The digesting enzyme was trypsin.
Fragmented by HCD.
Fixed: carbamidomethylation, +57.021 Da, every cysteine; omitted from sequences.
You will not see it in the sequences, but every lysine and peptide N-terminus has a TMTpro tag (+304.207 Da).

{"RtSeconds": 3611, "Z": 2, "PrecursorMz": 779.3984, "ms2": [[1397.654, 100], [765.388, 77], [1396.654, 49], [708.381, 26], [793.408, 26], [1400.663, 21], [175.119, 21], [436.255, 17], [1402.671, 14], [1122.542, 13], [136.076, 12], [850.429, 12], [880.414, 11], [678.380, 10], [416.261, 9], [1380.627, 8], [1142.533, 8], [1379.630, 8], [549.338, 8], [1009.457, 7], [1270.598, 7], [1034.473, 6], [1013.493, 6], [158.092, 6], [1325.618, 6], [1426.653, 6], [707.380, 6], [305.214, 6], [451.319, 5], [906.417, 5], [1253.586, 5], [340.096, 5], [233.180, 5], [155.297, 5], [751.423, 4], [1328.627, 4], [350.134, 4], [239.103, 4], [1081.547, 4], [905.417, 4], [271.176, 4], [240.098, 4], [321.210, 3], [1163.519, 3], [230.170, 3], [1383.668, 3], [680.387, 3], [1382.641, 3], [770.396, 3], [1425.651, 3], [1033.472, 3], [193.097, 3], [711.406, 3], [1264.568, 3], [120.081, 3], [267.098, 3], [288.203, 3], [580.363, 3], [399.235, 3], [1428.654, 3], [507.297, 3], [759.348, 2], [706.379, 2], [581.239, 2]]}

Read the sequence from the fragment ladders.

Precursor: m/z 779.3984; charge: 2+; neutral mass: 1556.782 Da.

y series, read from the C-terminus, starting from water plus a proton (19.018):
y1 175.119: +156.101 = R
y2 288.203: +113.084 = L/I
y3 416.261: +128.058 = Q
y ion 765.388: +349.127 = tentatively W + Y, order unknown
y ion 880.414: +115.026 = D
y ion 1009.457: +129.043 = E
y ion 1122.542: +113.085 = L/I
Remaining mass between the last y ion and MH+: 435.25 = M with the terminal +304.21

b ladder, read from the N-terminal end, beginning with a proton (1.007):
b1 436.255: +435.248 = M with the terminal +304.21
b2 549.338: +113.083 = L/I
b3 678.380: +129.042 = E
b4 793.408: +115.028 = D
b5 850.429: +57.021 = G
b6 1013.493: +163.064 = Y
b7 1142.533: +129.040 = E
b8 1270.598: +128.065 = Q
b9 1383.668: +113.070 = L/I
The whole peptide (MH+ - H2O) lies 156.11 above the last b ion, matching R

The peptide MLEDGYEQLR is the match, with a theoretical mass of 1556.783 Da. The mass differences alone cannot distinguish L from I.

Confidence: secure
Matched peaks: 136.076 = immonium Y, 158.092 = y1-NH3, 175.119 = y1, 271.176 = y2-NH3, 288.203 = y2, 305.214 = tag ion, 350.134 = int(GYE), 399.235 = y3-NH3, 416.261 = y3, 436.255 = b1, 549.338 = b2, 678.380 = b3, 765.388 = y6, 770.396 = parent-H2O^2, 793.408 = b4, 850.429 = b5, 880.414 = y7, 1009.457 = y8, 1013.493 = b6, 1122.542 = y9, 1142.533 = b7, 1270.598 = b8, 1383.668 = b9